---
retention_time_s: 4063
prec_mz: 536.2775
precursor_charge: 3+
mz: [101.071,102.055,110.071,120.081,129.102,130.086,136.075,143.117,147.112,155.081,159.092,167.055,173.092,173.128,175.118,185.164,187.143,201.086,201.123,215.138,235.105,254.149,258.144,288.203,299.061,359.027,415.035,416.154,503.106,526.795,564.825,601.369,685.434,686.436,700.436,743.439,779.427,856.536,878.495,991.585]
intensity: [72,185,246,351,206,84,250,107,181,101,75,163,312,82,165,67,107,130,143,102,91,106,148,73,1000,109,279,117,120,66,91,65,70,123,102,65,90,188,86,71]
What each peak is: 147.112 is y1; 779.427 is y6; 878.495 is y7; 991.585 is y8; 564.825 is y9^2; 201.086 is b2; 129.102 is y1-18; 130.086 is y1-17; 258.144 is y2-17; 173.092 is a2; 416.154 is internal-DYH; 101.071 is Q immonium; 102.055 is E immonium; 110.071 is H immonium; 136.075 is Y immonium
Peptide candidates:
1. AEDYHLVYDIIQK - confident, 99%
PTMs: none; Precursor error: +4.2 ppm; Intensity explained: 37%; Bond coverage: 6 of 12; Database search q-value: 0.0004; From protein: Sodium-dependent neutral amino acid transporter B(0)AT2 (SLC6A15, Q9H2J7); Position in protein: 400-412; Neutral mass: 1605.811 Da

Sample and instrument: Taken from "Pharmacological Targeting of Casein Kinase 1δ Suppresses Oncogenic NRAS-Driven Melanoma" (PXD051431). The sample analysed here came from Homo sapiens. Recorded for this sample: material: cells; treatment: bait: FLAG-S-USP46; extract: tandem affinity purification (anti-FLAG then S-protein). The protease here was trypsin. Setup: Q Exactive, HCD.